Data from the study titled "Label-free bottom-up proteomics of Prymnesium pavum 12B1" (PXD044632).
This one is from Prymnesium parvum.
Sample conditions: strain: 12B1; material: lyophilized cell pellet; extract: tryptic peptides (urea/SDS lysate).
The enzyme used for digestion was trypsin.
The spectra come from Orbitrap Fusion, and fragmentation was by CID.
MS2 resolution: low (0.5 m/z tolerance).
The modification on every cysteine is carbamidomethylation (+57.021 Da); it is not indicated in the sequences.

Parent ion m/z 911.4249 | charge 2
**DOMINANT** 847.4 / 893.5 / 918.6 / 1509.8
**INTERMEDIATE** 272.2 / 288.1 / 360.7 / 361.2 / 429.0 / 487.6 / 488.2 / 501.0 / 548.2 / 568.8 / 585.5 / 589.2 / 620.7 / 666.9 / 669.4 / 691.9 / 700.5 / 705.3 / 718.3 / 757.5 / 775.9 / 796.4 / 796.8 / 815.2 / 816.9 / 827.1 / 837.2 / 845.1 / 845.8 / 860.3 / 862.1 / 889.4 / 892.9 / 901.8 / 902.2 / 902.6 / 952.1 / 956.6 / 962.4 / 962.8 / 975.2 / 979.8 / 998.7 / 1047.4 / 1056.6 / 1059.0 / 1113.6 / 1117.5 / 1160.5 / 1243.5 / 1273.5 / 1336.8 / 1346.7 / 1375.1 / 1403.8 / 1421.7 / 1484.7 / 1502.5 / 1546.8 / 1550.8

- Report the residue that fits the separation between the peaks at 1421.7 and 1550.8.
  The gap amounts to 129.1; the matching residue is glutamate (E) at residue mass 129.0.

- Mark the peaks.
  272.2 y2 | 488.2 y4 | 589.2 y5 | 718.3 y6 | 757.5 b7-H2O | 847.4 y7 | 902.6 p-H2O^2 | 918.6 y8 | 975.2 b9 | 1047.4 y9 | 1160.5 y10 | 1346.7 y12 | 1421.7 b13 | 1509.8 y13 | 1550.8 b14

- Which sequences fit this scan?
  LAQYGELEAEETSEPR [confident, 99%]

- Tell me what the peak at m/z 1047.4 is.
  The ion observed at m/z 1047.4 is y9. It represents the last 9 residues (EAEETSEPR), charge 1+.

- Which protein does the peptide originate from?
  ATP-dependent transporter ycf16 (AB1Y20_012267, A0AB34IQR4), residues 1291 to 1306.

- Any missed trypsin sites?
  Count: 0.